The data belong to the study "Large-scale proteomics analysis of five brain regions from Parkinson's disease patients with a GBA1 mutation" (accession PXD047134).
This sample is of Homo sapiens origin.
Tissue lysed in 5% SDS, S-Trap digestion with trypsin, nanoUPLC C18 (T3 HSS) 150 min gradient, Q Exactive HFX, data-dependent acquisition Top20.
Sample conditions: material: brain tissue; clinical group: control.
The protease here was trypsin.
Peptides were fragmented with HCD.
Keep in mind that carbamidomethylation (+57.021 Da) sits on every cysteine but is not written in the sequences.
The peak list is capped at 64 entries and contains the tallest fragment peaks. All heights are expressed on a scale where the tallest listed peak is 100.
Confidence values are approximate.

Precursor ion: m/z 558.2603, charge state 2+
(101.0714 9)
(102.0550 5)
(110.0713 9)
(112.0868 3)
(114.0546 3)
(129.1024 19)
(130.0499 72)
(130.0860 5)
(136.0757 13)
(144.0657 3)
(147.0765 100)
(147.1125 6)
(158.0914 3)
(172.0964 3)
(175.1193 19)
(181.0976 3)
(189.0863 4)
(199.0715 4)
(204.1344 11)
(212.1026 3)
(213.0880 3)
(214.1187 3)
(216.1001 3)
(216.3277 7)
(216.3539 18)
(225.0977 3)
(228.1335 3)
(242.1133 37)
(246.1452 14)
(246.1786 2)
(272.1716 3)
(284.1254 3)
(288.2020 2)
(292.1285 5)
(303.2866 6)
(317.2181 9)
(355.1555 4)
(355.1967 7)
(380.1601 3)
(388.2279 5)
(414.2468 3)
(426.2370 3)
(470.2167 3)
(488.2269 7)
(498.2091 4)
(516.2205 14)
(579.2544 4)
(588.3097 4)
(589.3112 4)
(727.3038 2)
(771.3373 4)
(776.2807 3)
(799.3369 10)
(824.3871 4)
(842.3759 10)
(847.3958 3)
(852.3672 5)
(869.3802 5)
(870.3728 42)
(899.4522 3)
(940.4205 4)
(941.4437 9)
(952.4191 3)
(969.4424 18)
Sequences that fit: {"YQSHPDAAVQ": "99%"}
Mods: none
Chemical formula: C48H70N14O17
Calculated monoisotopic mass: 1114.5043 Da
Matched intensity: 60%
Source protein: 3-phosphoinositide-dependent protein kinase 1 (PDPK1, O15530)
Taxon: Homo sapiens
Observed mass: 1114.506 Da
Order not shown by the fragments: Y1-Q2, S3-H4, P5-A7
Assigned peaks:
immonium Q: 101.07
immonium H: 110.07
y(1)-NH3: 130.05
immonium Y: 136.08
y(1): 147.08
internal PD: 213.09
internal QS: 216.10
internal SH: 225.10
y(2)-H2O: 228.13
y(2): 246.15
internal PDA: 284.13
b(2): 292.13
a(4): 488.23
b(4)-H2O: 498.21
b(4): 516.22
a(7): 771.34
b(7): 799.34
y(8): 824.39
a(8): 842.38
b(8)-H2O: 852.37
b(8): 870.37
a(9): 941.44
b(9)-NH3: 952.42
b(9): 969.44